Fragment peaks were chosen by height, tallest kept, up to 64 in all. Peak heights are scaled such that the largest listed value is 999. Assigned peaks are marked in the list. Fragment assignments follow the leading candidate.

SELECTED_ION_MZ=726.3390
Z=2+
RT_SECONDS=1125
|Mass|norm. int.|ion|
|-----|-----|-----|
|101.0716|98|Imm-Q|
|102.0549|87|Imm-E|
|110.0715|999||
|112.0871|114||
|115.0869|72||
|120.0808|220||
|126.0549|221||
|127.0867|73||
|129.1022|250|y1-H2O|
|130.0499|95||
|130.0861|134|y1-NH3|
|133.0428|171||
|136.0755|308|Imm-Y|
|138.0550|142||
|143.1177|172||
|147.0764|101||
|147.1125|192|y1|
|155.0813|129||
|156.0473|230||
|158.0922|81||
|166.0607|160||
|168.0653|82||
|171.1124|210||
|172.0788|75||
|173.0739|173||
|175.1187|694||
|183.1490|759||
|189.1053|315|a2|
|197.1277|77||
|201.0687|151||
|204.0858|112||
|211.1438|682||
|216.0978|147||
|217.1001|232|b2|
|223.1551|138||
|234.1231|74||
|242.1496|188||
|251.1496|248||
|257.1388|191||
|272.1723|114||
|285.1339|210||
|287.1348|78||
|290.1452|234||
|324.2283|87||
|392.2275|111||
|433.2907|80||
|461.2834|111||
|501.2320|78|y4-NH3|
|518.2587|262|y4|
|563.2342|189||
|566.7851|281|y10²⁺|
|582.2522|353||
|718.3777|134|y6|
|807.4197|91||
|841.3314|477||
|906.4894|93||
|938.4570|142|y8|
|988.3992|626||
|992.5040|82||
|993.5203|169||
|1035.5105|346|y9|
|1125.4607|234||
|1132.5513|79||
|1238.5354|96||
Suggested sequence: CICPPGYSLQNEK (high)
Molecular formula: C62H98N16O20S2
Cleavages seen: 7 of 12
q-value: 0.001
From protein: Fibrillin-1 (FBN1, P35555)
Position in protein: 1998-2010
Precursor neutral mass: 1450.663 Da
Order not shown by the fragments: C1-I2, G6-Y7, S8-L9, Q10-E12

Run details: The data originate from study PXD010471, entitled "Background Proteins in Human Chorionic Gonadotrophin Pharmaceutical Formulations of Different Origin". Sample source (organism): Homo sapiens. Digestion protease: trypsin. How were the spectra acquired? On Q Exactive, using HCD.